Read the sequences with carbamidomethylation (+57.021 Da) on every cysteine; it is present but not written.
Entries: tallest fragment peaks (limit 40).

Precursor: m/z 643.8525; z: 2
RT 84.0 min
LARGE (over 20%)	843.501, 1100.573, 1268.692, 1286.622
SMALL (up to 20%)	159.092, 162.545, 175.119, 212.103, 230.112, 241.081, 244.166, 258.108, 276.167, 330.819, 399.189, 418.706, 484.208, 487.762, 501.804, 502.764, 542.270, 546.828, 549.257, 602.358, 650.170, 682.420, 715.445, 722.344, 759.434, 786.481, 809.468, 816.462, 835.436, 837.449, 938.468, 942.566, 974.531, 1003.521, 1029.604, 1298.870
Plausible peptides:
#1 QESVGALGGLSLR 90%
Modifications: none; Formula: C54H95N17O19; Calculated monoisotopic mass: 1285.6990 Da; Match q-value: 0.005; Protein: E3 ubiquitin-protein ligase TRIM37-like (LOC113054411, A0A6P6KTT5); Protein positions: 735-747; Precursor neutral mass: 1285.690 Da; Order not fixed by the main ion series: Q1-E2, G8-L12
Peak labels: 175.119 -> y1, 230.112 -> a2, 241.081 -> b2-NH3, 258.108 -> b2, 484.208 -> b5-NH3, 602.358 -> y6, 715.445 -> y7, 786.481 -> y8, 843.501 -> y9, 942.566 -> y10, 1029.604 -> y11

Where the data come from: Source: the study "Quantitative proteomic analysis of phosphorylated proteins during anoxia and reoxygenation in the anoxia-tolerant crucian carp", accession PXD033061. The sample was taken from Carassius carassius. Sample conditions: material: brain; extract: phosphopeptides (TiO2 enrichment). Proteins were proteolysed with trypsin. Acquired on Q Exactive.